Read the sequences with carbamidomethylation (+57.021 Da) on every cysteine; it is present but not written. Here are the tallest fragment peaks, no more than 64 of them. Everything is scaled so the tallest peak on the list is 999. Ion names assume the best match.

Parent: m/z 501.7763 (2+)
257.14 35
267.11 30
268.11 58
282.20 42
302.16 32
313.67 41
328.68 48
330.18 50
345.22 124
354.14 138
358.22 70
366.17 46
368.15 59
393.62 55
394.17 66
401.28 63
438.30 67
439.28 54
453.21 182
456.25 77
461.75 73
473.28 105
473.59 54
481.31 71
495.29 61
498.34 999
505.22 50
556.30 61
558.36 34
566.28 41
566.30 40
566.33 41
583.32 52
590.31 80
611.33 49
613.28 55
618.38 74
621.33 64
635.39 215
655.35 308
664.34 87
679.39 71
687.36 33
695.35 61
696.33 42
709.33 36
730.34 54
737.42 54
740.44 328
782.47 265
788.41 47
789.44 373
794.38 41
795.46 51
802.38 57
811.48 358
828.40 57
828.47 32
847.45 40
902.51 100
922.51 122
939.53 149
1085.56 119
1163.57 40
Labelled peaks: {"498.34": "y4", "782.47": "y6", "635.39": "y5", "481.31": "y4-NH3", "401.28": "y3", "505.22": "b4"}
Possible identities:
#1 GYFHPLLR 0.99
PTMs: none; Chemical formula: C49H71N13O10; Monoisotopic mass: 1001.5447 Da; Mass error: -6.6 ppm; Intensity explained: 26%; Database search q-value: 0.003; Source protein: Delta-aminolevulinic acid dehydratase (Alad, P10518); Position in protein: 10-17; Species: Mus musculus

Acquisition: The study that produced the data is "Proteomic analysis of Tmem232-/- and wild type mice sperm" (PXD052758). Source species: Mus musculus. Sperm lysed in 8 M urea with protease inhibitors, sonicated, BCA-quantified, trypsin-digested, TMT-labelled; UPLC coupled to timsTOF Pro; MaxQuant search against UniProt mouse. Recorded for this sample: material: sperm from caudal epididymis; time: 8 weeks old; multiplexed genotypes: Tmem232 knockout and wild type. enzyme=trypsin. MS/MS acquired on timsTOF Pro. Where isotope peaks gave a fragment's charge, it was converted to its singly charged m/z.